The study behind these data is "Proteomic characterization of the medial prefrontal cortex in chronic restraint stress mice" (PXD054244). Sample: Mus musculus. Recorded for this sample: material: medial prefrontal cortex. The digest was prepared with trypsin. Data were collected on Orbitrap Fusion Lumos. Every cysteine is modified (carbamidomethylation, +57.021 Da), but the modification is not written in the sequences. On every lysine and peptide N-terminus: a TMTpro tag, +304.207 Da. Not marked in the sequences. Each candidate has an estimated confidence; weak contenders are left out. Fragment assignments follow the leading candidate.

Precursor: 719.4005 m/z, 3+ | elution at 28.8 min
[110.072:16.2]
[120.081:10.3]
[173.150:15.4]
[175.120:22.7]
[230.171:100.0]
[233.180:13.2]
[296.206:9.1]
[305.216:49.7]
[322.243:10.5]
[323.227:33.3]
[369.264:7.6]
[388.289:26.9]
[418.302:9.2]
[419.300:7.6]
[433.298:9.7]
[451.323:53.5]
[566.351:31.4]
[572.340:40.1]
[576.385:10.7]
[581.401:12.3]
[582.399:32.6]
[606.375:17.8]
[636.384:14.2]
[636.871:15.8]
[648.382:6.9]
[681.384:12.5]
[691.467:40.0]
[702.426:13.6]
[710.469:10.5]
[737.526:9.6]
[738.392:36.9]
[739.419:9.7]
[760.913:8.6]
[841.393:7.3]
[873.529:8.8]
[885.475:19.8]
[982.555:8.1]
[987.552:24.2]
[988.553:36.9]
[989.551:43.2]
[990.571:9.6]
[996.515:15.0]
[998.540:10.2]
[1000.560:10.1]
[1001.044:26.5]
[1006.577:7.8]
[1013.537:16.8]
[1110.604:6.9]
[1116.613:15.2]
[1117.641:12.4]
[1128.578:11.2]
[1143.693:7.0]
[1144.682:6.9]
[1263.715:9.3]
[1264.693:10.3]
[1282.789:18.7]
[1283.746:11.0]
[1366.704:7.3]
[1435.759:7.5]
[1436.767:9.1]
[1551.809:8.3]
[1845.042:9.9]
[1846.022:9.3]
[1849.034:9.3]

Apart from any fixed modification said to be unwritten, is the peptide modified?
Modifications to report: none.

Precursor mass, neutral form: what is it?
M = (m/z − 1.00728) × 3 = 2155.180 Da.

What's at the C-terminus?
Lysine, K.

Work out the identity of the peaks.
  451.323 y1
  566.351 y2
  681.384 y3
  738.392 y4
  885.475 y5
  1013.537 y6
  1128.578 y7
  737.526 b1
  369.264 b1 2+
  433.298 b2 2+
  1143.693 b4
  572.340 b4 2+
  636.384 b5 2+
  996.515 y6-NH3
  120.081 imm(F)
  305.216 whole tag

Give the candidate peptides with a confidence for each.
KQYDQFGDDK
P(correct): 0.99

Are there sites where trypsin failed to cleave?
1, C-terminal to K1.

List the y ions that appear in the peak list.
y1, y2, y3, y4, y5, y6 and y7.